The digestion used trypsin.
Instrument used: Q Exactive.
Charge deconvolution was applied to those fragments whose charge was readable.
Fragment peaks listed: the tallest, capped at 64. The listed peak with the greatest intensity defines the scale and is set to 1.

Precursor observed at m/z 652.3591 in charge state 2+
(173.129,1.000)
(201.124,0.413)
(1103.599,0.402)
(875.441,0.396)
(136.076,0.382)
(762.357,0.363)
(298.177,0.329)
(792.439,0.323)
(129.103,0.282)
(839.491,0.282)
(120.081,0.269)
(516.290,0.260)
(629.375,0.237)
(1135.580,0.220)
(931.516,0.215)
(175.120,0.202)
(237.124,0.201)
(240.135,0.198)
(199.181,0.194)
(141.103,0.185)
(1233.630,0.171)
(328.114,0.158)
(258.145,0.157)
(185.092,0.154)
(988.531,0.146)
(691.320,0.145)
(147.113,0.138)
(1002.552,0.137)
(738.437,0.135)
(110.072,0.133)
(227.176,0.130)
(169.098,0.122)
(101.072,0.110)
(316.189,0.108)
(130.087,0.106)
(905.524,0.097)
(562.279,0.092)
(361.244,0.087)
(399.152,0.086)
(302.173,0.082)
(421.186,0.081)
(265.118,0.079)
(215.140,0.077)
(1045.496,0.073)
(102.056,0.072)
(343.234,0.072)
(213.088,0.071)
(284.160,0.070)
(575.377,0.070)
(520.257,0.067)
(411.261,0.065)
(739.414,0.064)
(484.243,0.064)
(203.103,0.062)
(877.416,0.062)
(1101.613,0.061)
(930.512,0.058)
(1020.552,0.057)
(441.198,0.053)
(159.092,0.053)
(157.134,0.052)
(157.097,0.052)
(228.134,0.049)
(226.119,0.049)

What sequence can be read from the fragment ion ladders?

Precursor record: m/z 652.3591 | charge 2+ | neutral mass 1302.704 Da.

Starting from water plus a proton (19.018), the y series reads from the C-terminus:
y1 175.120: +156.102 = R
y? 562.279: +387.159 = a gap, left open
y? 691.320: +129.041 = E
y? 762.357: +71.037 = A
y? 875.441: +113.084 = L/I
y? 988.531: +113.090 = L/I
y? 1101.613: +113.082 = L/I
Delta mass, final y ion to intact peptide (MH+): 202.10 = tentatively T + T

Series: b; read from: N-terminus; start: a proton (1.007):
b2 203.103: +202.096 = a gap that fits A + M, or T + T (order open)
b3 316.189: +113.086 = L/I

Partial sequence: (202.096 Da)LLLAE(387.159 Da)R. Any L could be I.

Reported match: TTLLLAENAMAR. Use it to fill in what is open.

TT weighs 202.095, for the gap of 202.096.
NAMA weighs 387.158, for the gap of 387.159.
Calculated mass 1302.697 Da; observed 1302.704 Da.

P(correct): 90%
Ions assigned: 102.056 = imm(E) | 175.120 = y1 | 185.092 = b2-H2O | 203.103 = b2 | 298.177 = b3-H2O | 316.189 = b3 | 411.261 = b4-H2O | 562.279 = y5 | 691.320 = y6 | 762.357 = y7 | 875.441 = y8 | 988.531 = y9 | 1101.613 = y10
Likely co-fragmented peptide: TVTYTYTLTLK, 2+, precursor 652.36. Ions: 147.113 = y1 | 201.124 = b2 | 302.173 = b3 | 361.244 = y3 | 575.377 = y5 | 738.437 = y6 | 839.491 = y7 | 1002.552 = y8 | 1103.599 = y9